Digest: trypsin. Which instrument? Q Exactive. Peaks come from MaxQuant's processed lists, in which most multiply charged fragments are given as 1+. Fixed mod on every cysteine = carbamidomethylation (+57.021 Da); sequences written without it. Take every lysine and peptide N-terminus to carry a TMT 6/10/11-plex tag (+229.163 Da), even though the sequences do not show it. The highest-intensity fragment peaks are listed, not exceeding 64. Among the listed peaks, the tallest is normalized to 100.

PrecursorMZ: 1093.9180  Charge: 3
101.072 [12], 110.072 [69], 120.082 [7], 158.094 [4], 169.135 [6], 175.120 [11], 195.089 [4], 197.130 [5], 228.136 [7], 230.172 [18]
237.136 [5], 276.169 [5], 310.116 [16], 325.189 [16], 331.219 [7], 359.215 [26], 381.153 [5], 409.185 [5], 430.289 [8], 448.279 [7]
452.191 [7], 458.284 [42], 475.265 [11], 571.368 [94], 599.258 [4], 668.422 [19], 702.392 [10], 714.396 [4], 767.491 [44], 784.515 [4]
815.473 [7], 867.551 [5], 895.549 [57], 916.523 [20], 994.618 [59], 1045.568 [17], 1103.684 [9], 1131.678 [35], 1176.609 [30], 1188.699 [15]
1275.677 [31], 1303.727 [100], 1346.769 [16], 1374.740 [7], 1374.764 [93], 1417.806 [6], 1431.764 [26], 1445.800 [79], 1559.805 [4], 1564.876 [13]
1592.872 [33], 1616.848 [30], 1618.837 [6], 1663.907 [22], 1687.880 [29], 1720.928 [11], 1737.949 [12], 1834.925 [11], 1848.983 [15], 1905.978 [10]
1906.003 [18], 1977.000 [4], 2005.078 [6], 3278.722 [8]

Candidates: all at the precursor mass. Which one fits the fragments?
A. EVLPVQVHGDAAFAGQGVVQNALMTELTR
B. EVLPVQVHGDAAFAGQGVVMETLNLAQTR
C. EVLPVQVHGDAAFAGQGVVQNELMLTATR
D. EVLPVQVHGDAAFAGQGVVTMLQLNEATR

Chosen: B (EVLPVQVHGDAAFAGQGVVMETLNLAQTR).

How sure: 99%
Annotated peaks: 101.072 Q immonium, 110.072 H immonium, 120.082 F immonium, 158.094 y1-NH3, 169.135 internal-PV-CO, 175.120 y1, 195.089 internal-HG, 197.130 internal-PV, 228.136 internal-VQ, 230.172 tag ion, 237.136 internal-VH, 276.169 y2, 310.116 internal-HGD, 325.189 internal-PVQ, 331.219 a1, 359.215 b1, 381.153 internal-HGDA, 409.185 internal-VHGD, 430.289 a2, 458.284 b2, 475.265 y4, 571.368 b3, 668.422 b4, 702.392 y6, 714.396 b12-H2O²⁺, 767.491 b5, 815.473 y7, 867.551 a6, 895.549 b6, 916.523 y8, 994.618 b7, 1045.568 y9, 1103.684 a8, 1131.678 b8, 1176.609 y10, 1188.699 b9, 1275.677 y11, 1303.727 b10, 1346.769 a11, 1374.740 y12, 1374.764 b11, 1417.806 a12, 1431.764 y13, 1445.800 b12, 1564.876 a13, 1592.872 b13, 1616.848 y15, 1663.907 b14, 1687.880 y16, 1720.928 b15, 1848.983 b16, 1905.978 y18, 1906.003 b17, 2005.078 b18